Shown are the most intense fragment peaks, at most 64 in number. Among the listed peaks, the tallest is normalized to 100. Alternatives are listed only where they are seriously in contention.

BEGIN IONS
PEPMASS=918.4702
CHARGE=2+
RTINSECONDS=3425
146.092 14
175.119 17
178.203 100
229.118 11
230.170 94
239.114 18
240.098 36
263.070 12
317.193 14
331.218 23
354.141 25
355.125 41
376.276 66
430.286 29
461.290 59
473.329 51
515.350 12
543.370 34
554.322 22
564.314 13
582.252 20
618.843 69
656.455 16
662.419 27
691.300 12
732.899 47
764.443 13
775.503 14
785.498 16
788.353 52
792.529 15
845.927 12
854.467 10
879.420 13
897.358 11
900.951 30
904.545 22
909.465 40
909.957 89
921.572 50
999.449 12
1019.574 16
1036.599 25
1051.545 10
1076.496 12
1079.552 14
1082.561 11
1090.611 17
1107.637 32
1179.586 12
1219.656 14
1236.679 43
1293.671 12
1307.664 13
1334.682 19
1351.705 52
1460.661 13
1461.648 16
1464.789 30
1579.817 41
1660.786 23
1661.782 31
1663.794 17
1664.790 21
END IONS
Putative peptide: QQDLDEADELFRK(tmt)
Probability correct: 99%
Other contenders: none
Chemical formula: C76[13C]4H127N20[15N]O28
Precursor error: -0.3 ppm
Matched intensity: 59%
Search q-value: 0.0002
Protein: 7-alpha-hydroxycholest-4-en-3-one 12-alpha-hydroxylase (Cyp8b1, O88962)
Observed mass: 1834.926 Da
Stretches of unproven order: L10-R12
Fragment annotation: 230.17 -> cleaved tag | 909.96 -> prec-NH3++ | 618.84 -> y8++ | 376.28 -> y1 | 1351.71 -> y9 | 921.57 -> y5 | 732.90 -> y10++ | 1236.68 -> y8 | 355.13 -> b3-NH3 | 1579.82 -> y11 | 909.47 -> prec-H2O++ | 240.10 -> b2-NH3 | 1107.64 -> y7 | 1464.79 -> y10 | 662.42 -> y3-NH3 | 1036.60 -> y6 | 354.14 -> b3-H2O | 554.32 -> y7++ | 904.55 -> y5-NH3 | 582.25 -> b5-H2O | 1334.68 -> y9-NH3 | 239.11 -> b2-H2O | 1090.61 -> y7-NH3 | 1019.57 -> y6-NH3 | 792.53 -> y4 | 775.50 -> y4-NH3 | 1219.66 -> y8-NH3 | 1460.66 -> b12 | 515.35 -> y2-NH3 | 845.93 -> y12-NH3++ | 897.36 -> b8-H2O | 229.12 -> internal DL

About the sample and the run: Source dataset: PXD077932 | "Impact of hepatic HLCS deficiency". The sample analysed here came from Mus musculus. Enzyme used for proteolysis: trypsin. Instrument: Orbitrap Fusion Lumos, HCD.